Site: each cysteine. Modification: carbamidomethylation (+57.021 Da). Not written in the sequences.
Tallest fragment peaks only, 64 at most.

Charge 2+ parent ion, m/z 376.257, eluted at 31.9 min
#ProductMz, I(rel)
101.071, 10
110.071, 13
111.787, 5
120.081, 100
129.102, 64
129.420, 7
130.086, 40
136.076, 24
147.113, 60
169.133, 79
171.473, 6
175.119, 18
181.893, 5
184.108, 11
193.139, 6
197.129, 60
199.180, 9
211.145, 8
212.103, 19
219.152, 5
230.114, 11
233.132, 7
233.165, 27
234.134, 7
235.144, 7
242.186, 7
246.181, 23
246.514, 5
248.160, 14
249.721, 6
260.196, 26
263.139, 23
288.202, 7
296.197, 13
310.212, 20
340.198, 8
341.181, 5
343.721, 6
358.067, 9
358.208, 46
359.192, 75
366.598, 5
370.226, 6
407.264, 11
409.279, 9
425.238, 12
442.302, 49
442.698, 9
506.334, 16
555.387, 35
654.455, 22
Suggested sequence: PVLPVVK (confidence 0.99)
Modified residues: none | Molecular formula: C37H66N8O8 | Intensity explained: 47% | Bond coverage: 6 of 6 | Taxon: Mycobacterium tuberculosis | Order not shown by the fragments: none
Ion assignments: y1 = 147.113, y2 = 246.181, y4 = 442.302, y5 = 555.387, y6 = 654.455, b2 = 197.129, b3 = 310.212, b4 = 407.264, b5 = 506.334, y1-H2O = 129.102, y1-NH3 = 130.086, a2 = 169.133, internal-PVV = 296.197, internal-VLPV = 409.279

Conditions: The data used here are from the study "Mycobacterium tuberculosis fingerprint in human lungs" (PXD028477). Species listed for the study: Homo sapiens and Mycobacterium tuberculosis H37Rv. Sample conditions: material: exhaled breath condensate; extract: total protein, trypsin digest. Protein cleavage by trypsin. The experiment used Q Exactive HF-X as its mass spectrometer.